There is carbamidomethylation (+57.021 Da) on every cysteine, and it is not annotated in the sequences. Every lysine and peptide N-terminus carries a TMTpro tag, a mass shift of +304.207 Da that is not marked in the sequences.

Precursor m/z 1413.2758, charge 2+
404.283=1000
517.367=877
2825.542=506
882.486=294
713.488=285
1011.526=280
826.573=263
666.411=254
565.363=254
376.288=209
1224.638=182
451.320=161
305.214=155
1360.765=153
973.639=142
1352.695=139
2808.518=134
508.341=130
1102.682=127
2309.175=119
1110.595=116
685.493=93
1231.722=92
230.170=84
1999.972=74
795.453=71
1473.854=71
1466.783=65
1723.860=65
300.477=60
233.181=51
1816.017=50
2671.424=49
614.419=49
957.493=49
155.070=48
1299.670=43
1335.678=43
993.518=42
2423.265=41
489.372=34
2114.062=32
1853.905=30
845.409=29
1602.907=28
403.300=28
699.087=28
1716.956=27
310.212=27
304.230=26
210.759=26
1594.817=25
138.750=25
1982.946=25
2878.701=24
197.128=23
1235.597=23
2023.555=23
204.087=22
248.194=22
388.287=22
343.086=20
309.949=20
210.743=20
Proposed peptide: VLPVLFEEELQNVESETGGK 99%
Monoisotopic mass: 2824.5355 Da
Backbone bonds with an ion: 19 of 19
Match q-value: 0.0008
Protein's organism: Python bivittatus
Neutral mass: 2824.537 Da
Stretches of unproven order: none
Fragment annotation:
197.128	int. PV
305.214	intact tag
310.212	int. LPV
376.288	a1
404.283	b1
451.320	y1
489.372	a2
508.341	y2
517.367	b2
565.363	y3
614.419	b3
666.411	y4
685.493	a4
713.488	b4
795.453	y5
826.573	b5
882.486	y6
973.639	b6
993.518	y7-18
1011.526	y7
1102.682	b7
1110.595	y8
1224.638	y9
1231.722	b8
1335.678	y10-17
1352.695	y10
1360.765	b9
1473.854	b10
1594.817	y12
1723.860	y13
1982.946	y15-17
1999.972	y15
2309.175	y18
2825.542	precursor

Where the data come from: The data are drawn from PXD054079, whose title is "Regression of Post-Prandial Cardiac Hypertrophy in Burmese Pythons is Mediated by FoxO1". Organism: Python bivittatus. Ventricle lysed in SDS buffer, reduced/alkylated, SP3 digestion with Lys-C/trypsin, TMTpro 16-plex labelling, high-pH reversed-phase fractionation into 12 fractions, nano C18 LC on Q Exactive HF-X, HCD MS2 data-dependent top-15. Sample details: material: heart ventricle tissue; mixed: pooled feeding timepoints (TMT multiplex). Proteolysis: trypsin. The data come from Q Exactive HF-X. The peak lists were processed by MaxQuant, which moves fragments of known charge to their 1+ m/z.